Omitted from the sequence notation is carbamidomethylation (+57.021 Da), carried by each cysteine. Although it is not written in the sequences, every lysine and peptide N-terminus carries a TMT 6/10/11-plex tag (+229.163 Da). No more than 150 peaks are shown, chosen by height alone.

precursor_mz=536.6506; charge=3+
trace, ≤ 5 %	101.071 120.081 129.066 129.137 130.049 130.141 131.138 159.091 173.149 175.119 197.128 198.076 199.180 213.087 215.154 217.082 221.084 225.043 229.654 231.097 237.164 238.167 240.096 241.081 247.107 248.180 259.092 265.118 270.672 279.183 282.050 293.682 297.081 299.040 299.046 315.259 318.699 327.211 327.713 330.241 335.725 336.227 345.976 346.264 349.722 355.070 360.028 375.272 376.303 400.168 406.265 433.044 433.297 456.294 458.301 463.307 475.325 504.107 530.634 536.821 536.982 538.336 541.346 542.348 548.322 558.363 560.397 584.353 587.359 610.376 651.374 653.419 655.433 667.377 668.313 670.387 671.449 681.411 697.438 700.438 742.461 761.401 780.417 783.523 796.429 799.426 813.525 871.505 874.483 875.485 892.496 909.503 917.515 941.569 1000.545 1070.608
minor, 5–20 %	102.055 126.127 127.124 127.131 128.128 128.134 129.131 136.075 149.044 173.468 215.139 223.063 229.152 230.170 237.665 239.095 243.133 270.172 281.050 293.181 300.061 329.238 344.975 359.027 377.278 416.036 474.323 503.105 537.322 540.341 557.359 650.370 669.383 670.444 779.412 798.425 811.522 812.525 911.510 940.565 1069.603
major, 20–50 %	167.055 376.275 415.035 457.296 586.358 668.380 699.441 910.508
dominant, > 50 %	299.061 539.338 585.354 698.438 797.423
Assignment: VQQILQ(deam)EYK, firm, 99%
Modifications: deamidation on Q6
Precursor error: -2.3 ppm
Share of listed intensity explained: 64%
Cleavages seen: 8 of 8
Observed mass: 1606.930 Da
Identified fragments: 585.354 [b3+] | 698.438 [b4+] | 797.423 [y4+] | 539.338 [y2+] | 376.275 [y1+] | 668.380 [y3+] | 586.358 [b3+ isotope] | 910.508 [y5+] | 457.296 [b2+] | 699.441 [b4+ isotope] | 798.425 [y4+ isotope] | 811.522 [b5+] | 136.075 [imm Y] | 540.341 [y2+ isotope] | 779.412 [y4-H2O+] | 669.383 [y3+ isotope] | 230.170 [whole tag] | 940.565 [b6+] | 329.238 [b1+] | 557.359 [a3+] | 911.510 [y5+ isotope] | 243.133 [int(LQ(deam))] | 670.444 [a4+] | 650.370 [y3-H2O+] | 128.134 [reporter ion] | 129.131 [reporter ion] | 812.525 [b5+ isotope] | 127.131 [reporter ion] | 127.124 [reporter ion] | 128.128 [reporter ion] | 126.127 [reporter ion] | 102.055 [imm E] | 1069.603 [b7+] | 215.139 [int(LQ(deam)-CO)] | 270.172 [y2++] | 377.278 [y1+ isotope] | 129.137 [reporter ion] | 941.569 [b6+ isotope] | 780.417 [y4-H2O+ isotope] | 131.138 [reporter ion] | 241.081 [int(Q(deam)E-H2O)] | 458.301 [b2+ isotope] | 130.141 [reporter ion] | 101.071 [imm Q] | 799.426 [y4+ 2nd isotope] | 259.092 [int(Q(deam)E)] | 671.449 [a4+ isotope] | 700.438 [b4+ 2nd isotope] | 587.359 [b3+ 2nd isotope] | 1070.608 [b7+ isotope] | 651.374 [y3-H2O+ isotope] | 558.363 [a3+ isotope] | 813.525 [b5+ 2nd isotope] | 892.496 [y5-H2O+] | 270.672 [y2++ isotope] | 681.411 [b4-NH3+] | 330.241 [b1+ isotope] | 231.097 [int(Q(deam)E-CO)] | 783.523 [a5+] | 670.387 [y3+ 2nd isotope] | 541.346 [y2+ 2nd isotope]

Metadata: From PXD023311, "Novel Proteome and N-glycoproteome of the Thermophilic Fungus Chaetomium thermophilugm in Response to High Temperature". Species: Thermochaetoides thermophila. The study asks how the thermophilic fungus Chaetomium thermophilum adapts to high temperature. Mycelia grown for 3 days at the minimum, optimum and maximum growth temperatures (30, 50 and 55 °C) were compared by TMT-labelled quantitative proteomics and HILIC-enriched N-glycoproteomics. Conditions of this sample: strain: CGMCC 3.17990; material: mycelium; medium: CCM medium; time: 3 days growth; temperature: 30, 50 and 55 °C mixed in one TMT set; fraction: 4. Digest: trypsin. The instrument in this experiment was Q Exactive Plus; ions were fragmented by HCD.